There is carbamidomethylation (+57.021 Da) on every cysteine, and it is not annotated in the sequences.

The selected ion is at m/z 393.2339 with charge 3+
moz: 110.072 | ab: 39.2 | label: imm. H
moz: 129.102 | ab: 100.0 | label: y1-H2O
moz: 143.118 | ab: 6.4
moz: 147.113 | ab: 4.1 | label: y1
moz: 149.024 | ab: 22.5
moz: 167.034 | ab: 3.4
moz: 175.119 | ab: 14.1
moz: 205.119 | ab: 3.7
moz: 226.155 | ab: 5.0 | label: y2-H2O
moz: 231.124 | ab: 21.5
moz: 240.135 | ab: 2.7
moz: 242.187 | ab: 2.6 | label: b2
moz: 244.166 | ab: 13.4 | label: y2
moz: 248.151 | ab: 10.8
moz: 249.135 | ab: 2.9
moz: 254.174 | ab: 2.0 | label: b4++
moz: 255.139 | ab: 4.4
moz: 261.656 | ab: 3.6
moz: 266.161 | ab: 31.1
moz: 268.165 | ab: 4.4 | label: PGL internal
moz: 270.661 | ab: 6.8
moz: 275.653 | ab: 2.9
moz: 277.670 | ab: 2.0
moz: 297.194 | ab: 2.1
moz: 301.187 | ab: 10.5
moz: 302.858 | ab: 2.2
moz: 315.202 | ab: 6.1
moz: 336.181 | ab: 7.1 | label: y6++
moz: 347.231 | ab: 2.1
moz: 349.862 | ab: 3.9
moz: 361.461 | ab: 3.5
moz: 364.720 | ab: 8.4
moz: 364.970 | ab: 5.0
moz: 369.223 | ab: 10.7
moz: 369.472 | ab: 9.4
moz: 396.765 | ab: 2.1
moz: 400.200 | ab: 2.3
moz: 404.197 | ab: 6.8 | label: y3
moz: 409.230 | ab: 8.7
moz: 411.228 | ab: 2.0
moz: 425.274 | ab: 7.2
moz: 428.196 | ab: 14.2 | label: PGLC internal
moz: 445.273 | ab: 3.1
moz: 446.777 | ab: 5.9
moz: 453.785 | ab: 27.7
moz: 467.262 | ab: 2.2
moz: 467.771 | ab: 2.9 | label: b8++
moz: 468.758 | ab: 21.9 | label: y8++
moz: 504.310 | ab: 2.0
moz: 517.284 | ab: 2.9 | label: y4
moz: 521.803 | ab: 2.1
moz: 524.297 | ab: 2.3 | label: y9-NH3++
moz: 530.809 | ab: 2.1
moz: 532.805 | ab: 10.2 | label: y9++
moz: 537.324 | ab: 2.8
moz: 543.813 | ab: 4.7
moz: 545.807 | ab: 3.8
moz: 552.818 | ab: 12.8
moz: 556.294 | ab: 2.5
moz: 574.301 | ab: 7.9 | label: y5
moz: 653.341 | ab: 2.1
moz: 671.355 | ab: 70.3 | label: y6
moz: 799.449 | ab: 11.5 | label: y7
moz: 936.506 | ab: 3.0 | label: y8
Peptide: IKHKPGLCPK
Confidence: confident, 99%
Error: -0.2 ppm
Share of listed intensity explained: 53%
Backbone bonds with an ion: 9 of 9
Protein: WAP four-disulfide core domain protein 8 (WFDC8, Q8IUA0)
Taxon: Homo sapiens
Measured neutral mass: 1176.680 Da

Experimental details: Species of origin: Homo sapiens. Experimental condition: material: ejaculated spermatozoa. The digest was prepared with trypsin. Precursors were fragmented using HCD.